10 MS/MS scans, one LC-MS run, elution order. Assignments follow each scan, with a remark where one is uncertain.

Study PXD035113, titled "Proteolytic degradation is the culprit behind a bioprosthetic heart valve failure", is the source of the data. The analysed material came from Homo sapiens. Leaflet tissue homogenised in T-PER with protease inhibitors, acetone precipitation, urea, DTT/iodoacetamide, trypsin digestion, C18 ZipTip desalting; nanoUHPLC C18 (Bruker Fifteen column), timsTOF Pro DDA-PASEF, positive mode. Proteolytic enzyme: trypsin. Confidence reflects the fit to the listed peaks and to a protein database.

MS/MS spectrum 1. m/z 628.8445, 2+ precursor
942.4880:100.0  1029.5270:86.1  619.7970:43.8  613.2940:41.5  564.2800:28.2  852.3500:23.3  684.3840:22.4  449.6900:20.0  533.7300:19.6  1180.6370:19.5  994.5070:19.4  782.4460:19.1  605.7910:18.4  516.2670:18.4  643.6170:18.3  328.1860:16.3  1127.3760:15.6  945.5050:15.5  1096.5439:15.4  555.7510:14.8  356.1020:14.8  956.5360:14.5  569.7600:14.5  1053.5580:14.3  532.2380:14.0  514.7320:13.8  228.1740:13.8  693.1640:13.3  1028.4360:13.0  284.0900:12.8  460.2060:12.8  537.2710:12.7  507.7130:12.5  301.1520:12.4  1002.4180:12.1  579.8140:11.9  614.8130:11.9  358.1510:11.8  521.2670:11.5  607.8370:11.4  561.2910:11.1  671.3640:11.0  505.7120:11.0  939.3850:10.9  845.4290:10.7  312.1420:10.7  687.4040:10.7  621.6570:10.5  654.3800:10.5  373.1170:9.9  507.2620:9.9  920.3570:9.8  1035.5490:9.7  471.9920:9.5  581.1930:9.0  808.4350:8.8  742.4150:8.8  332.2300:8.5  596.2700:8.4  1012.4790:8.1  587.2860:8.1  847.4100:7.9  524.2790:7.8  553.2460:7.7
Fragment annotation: 845.43 [y7] | 942.49 [y8 +P] | 1029.53 [y9 +S] | 228.17 [b2 +VK] | 654.38 [b6] | 782.45 [b7 +Q] | 1053.56 [b10 +AEA] | 1012.48 [y9-NH3] | 524.28 [b5-NH3] | 1035.55 [b10-H2O]
Plausible peptides:
- VKSPELQAEAK[Carbamidomethyl]	0.55
- VKSPELQAE[Carbamidomethyl]AK	0.10
The site of the modification is ambiguous.

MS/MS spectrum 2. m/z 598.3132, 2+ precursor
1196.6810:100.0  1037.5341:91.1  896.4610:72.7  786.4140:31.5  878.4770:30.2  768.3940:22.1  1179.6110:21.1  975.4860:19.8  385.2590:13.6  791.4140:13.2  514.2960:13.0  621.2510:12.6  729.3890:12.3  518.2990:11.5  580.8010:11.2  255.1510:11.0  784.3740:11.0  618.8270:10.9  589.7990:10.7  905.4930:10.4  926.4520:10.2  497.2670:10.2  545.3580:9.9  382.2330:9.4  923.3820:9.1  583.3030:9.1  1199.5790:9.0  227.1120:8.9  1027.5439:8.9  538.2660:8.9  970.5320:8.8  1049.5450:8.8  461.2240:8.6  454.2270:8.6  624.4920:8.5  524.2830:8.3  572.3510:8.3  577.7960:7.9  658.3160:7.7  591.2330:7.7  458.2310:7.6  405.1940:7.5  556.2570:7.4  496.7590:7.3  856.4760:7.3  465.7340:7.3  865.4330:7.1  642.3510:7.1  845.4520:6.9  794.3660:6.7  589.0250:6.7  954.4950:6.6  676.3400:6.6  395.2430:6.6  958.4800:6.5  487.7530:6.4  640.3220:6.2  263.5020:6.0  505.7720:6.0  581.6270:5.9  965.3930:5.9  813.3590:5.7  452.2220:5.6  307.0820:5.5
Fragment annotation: -
Plausible peptides: no peptide assigned

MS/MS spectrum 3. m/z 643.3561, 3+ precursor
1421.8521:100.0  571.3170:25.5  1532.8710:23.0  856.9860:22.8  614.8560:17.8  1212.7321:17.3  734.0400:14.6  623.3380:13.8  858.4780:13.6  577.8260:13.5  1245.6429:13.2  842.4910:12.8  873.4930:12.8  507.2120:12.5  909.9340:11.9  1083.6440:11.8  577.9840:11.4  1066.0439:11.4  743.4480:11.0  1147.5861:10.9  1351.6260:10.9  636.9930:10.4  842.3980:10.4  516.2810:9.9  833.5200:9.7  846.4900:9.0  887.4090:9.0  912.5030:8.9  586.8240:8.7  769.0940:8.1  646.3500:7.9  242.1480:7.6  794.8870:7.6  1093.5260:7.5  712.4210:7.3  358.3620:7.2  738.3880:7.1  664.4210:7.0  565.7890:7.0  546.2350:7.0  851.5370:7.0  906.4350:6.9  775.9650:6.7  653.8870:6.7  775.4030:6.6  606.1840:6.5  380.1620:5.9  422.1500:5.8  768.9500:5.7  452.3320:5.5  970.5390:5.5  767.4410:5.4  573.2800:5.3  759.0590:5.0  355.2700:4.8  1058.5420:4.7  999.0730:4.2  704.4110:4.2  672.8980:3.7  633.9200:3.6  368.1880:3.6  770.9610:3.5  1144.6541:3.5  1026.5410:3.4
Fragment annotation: -
Plausible peptides: not identified

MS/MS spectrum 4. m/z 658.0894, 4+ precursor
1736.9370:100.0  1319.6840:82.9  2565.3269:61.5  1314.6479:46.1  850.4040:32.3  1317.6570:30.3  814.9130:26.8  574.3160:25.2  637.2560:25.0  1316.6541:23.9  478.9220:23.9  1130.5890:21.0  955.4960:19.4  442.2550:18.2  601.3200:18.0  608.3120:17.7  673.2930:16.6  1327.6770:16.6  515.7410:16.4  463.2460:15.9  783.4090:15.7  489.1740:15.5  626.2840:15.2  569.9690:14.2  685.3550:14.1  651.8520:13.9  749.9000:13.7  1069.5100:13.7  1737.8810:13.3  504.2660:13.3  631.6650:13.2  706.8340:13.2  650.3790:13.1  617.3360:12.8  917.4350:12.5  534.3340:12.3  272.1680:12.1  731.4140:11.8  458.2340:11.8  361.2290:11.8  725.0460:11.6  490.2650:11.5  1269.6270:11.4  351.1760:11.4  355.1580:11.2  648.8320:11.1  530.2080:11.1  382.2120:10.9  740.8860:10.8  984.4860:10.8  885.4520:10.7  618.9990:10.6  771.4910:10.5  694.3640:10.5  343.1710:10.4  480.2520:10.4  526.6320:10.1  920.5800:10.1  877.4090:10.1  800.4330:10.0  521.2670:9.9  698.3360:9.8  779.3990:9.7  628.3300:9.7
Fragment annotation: -
Plausible peptides: unassigned

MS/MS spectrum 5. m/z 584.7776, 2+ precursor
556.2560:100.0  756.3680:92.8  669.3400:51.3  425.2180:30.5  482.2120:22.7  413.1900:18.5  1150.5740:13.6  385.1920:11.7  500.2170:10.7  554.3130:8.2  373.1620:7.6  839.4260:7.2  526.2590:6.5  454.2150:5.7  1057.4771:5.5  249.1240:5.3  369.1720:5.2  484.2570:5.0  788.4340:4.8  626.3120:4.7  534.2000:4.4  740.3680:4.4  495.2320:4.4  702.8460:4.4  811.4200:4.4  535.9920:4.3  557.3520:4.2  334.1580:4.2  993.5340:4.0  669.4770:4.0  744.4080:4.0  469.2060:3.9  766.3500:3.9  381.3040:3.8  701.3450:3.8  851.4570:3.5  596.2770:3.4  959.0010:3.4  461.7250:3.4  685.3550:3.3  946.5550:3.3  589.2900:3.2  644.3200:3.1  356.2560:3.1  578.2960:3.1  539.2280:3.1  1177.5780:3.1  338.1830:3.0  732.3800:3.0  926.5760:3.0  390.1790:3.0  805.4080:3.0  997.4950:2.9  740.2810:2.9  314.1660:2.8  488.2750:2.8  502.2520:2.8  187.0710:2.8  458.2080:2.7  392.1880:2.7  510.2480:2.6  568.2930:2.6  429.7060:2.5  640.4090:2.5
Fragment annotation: 338.18 [y2 +YR] | 425.22 [y3 +S] | 556.26 [y4 +M] | 669.34 [y5 +I] | 756.37 [y6 +S] | 413.19 [b4] | 500.22 [b5 +S] | 539.23 [y4-NH3] | 851.46 [y7-H2O] | 482.21 [b5-H2O] | 385.19 [a4] | 495.23 [internal IMSY]
Plausible peptides:
- E[Dehydrated]GMLSIMSYR	0.70

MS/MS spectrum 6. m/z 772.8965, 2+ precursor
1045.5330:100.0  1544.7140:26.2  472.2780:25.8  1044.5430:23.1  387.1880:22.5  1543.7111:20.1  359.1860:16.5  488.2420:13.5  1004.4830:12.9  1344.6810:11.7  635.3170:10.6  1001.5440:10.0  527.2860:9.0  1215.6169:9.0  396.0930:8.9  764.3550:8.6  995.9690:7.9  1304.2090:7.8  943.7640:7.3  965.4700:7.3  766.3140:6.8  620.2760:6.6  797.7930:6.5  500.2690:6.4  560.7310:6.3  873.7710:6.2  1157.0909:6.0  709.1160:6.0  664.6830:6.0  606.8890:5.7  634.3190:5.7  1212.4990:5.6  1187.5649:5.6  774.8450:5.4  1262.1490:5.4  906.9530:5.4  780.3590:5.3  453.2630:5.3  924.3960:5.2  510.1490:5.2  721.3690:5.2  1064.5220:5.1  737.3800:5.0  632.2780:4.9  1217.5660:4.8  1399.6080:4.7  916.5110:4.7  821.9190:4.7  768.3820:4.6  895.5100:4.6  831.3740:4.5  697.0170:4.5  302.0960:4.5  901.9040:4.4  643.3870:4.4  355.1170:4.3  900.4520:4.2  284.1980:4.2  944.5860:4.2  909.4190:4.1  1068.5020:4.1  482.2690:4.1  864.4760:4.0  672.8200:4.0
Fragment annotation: 488.24 [y4] | 635.32 [y5 +F] | 764.36 [y6 +E] | 1045.53 [y9 +PAL] | 1215.62 [y11 +GL] | 1344.68 [y12 +E] | 387.19 [b4] | 500.27 [b5 +L] | 482.27 [b5-H2O] | 472.28 [a5]
Plausible peptides:
- ISEGLPALEFPN[Deamidated]EK	0.80

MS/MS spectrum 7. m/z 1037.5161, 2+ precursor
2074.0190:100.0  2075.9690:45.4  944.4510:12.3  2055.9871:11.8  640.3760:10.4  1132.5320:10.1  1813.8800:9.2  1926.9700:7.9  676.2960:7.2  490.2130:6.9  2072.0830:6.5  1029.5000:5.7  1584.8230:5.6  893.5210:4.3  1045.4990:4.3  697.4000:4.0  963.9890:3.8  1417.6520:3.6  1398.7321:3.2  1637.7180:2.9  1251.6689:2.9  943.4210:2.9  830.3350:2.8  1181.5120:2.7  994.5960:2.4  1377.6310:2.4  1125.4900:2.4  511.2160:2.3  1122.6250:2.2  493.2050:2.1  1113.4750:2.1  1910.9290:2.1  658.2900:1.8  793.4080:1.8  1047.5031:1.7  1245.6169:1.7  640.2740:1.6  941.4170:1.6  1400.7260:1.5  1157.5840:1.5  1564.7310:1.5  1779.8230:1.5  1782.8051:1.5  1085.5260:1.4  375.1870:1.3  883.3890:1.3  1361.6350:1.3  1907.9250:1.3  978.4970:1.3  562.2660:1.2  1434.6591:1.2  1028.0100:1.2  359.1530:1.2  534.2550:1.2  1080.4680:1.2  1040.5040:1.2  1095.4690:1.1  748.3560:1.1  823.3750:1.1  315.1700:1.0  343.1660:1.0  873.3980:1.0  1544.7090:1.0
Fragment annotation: 375.19 [y3 +NLE] | 490.21 [y4 +D] | 676.30 [y5 +W] | 1080.47 [y8 +QEF] | 1181.51 [y9 +T] | 1377.63 [y11 +PV] | 1434.66 [y12 +G] | 640.38 [b5] | 697.40 [b6 +G] | 893.52 [b8 +PV] | 1122.63 [b10 +TQ] | 1251.67 [b11 +E] | 1398.73 [b12 +F] | 1584.82 [b13 +W] | 1813.88 [b15 +DN] | 1926.97 [b16 +L] | 963.99 [b16++] | 658.29 [y5-H2O] | 2074.02 [parent] | 359.15 [internal TQE]
Plausible peptides:
- LREQLGPVTQEFWDNLE	0.99

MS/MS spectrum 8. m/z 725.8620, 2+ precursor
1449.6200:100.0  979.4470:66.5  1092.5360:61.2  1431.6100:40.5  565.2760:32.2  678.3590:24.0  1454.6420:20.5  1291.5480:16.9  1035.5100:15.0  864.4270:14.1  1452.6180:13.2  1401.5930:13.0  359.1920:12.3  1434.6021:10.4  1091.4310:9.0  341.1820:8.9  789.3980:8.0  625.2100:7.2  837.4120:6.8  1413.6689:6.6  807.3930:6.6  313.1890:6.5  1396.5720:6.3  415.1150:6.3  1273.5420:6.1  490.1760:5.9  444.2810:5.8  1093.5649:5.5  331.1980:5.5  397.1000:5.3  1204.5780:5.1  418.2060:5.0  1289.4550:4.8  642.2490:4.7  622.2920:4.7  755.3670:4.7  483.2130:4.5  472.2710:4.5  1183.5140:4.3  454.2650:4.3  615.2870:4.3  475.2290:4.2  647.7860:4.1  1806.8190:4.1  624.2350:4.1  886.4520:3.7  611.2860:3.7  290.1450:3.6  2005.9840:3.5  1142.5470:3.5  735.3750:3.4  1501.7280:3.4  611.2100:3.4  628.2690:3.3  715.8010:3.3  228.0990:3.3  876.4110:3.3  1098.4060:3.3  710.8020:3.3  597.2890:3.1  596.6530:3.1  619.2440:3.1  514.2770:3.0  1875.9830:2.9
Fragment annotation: 290.15 [y2 +DR] | 418.21 [y3 +Q] | 565.28 [y4 +F] | 678.36 [y5 +L] | 864.43 [y6 +E[Carbamidomethyl]] | 979.45 [y7 +D] | 1092.54 [y8 +I] | 359.19 [b4] | 472.27 [b5 +I] | 886.45 [b8 +DE[Carbamidomethyl]L] | 228.10 [b3-H2O] | 341.18 [b4-H2O] | 454.27 [b5-H2O] | 755.37 [b7-H2O] | 331.20 [a4] | 444.28 [a5]
Plausible peptides:
- ASSIIDE[Carbamidomethyl]LFQDR	0.35
- ASSIID[Carbamidomethyl]ELFQDR	0.35
The site of the modification is ambiguous.

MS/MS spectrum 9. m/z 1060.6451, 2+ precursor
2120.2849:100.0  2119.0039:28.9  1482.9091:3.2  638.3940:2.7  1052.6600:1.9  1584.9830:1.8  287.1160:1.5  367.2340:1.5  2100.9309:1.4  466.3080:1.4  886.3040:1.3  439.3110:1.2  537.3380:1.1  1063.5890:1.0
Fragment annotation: 1482.91 [y13] | 367.23 [b3 +[Delta:H(2)C(2)]-LNL] | 466.31 [b4 +V] | 537.34 [b5 +A] | 638.39 [b6 +T] | 2120.28 [parent]
Plausible peptides:
- [Delta:H(2)C(2)]-LNLVATPLFLKPGIPYPIK	0.35

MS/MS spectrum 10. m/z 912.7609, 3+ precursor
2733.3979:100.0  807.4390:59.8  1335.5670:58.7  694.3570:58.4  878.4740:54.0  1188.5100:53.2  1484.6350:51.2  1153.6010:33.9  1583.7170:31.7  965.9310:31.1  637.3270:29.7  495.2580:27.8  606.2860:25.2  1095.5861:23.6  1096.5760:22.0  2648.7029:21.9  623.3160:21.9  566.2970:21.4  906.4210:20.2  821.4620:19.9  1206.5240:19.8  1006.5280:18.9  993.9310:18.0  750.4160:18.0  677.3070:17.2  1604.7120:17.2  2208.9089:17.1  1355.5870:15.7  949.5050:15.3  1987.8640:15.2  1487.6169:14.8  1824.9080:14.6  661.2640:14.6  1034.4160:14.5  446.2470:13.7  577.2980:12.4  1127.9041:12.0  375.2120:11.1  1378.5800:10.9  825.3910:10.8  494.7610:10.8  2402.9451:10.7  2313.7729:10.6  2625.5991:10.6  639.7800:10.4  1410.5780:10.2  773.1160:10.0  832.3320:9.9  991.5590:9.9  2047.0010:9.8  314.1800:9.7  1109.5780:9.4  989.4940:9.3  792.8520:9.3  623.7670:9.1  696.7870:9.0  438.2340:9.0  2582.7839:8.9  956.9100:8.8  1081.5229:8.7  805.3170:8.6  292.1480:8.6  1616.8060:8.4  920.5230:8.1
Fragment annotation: -
Plausible peptides: not identified